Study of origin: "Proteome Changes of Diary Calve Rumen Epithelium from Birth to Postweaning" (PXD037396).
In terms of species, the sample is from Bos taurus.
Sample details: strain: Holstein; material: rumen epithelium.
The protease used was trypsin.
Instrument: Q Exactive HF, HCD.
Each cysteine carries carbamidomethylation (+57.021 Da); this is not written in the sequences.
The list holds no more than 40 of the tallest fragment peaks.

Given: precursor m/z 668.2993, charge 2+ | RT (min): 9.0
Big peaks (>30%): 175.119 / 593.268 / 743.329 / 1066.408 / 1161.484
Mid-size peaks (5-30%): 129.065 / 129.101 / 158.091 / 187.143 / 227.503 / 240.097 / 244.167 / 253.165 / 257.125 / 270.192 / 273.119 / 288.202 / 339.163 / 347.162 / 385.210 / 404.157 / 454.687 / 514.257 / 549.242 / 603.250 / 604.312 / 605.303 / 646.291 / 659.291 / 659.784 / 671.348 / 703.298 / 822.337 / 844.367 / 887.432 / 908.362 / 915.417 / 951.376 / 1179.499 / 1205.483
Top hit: IRDENDTAMDR (prob. 0.99)
Modified residues: none
Backbone bonds with an ion: 7 of 10
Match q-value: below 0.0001
From protein: Caspase-1 (CASP1, A0A3Q1MFA5)
Organism: Bos taurus
Measured neutral mass: 1334.584 Da
Peak annotations: 158.091 [y1-NH3] | 175.119 [y1] | 253.165 [b2-NH3] | 270.192 [b2] | 273.119 [y2-NH3] | 404.157 [y3-NH3] | 514.257 [b4] | 593.268 [y5] | 603.250 [y10-NH3++] | 659.291 [precursor-H2O++] | 659.784 [precursor-NH3++] | 743.329 [b6] | 822.337 [y7] | 844.367 [b7] | 915.417 [b8] | 951.376 [y8] | 1066.408 [y9] | 1161.484 [b10] | 1205.483 [y10-NH3]